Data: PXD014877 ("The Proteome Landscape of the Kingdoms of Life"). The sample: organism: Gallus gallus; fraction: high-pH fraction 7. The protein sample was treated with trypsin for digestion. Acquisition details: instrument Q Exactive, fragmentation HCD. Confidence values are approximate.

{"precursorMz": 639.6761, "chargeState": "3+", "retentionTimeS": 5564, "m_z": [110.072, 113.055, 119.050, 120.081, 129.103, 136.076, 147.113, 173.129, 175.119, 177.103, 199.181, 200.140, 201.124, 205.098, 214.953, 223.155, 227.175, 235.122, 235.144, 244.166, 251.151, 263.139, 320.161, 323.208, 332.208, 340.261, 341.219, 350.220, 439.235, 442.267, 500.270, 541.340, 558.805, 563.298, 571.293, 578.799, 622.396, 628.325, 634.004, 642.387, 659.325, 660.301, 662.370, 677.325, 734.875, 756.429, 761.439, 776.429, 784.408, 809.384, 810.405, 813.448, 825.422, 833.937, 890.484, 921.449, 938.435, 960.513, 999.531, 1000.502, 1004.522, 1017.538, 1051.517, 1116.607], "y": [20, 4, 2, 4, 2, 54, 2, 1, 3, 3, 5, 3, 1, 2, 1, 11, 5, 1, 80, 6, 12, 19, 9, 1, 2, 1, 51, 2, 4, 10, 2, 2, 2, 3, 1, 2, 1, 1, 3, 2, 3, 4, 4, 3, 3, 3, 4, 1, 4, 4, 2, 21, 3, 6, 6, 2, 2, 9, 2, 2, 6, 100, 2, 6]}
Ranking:
1) HLVVVNNHNEVVGMVTR (confidence 0.99)
Mods: none | Molecular formula: C82H137N27O24S | Matched intensity: 18% | Backbone bonds with an ion: 10 of 16 | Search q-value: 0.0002 | Stretches of unproven order: H1-L2, V5-N7, G13-T16
Fragment annotation: y1 at 175.12; y5 at 563.30; y6 at 662.37; y7 at 761.44; y8 at 890.48; y9 at 1004.52; y10^2 at 571.29; y13^2 at 734.88; y14^2 at 784.41; y15^2 at 833.94; b2 at 251.15; b3 at 350.22; b7 at 776.43; b10^2 at 578.80; b11^2 at 628.33; y15-NH3^2 at 825.42; b3-H2O at 332.21; a2 at 223.16; p-NH3^3 at 634.00; immonium H at 110.07
Probably co-isolated: YVGFGNTVTPPK (2+, m/z 640.34): y1 at 147.11; y2 at 244.17; b2 at 263.14; b3 at 320.16; y3 at 341.22; y4 at 442.27; y5 at 541.34; y6 at 642.39; y7 at 756.43; y8 at 813.45; y9 at 960.51; y10 at 1017.54; y11 at 1116.61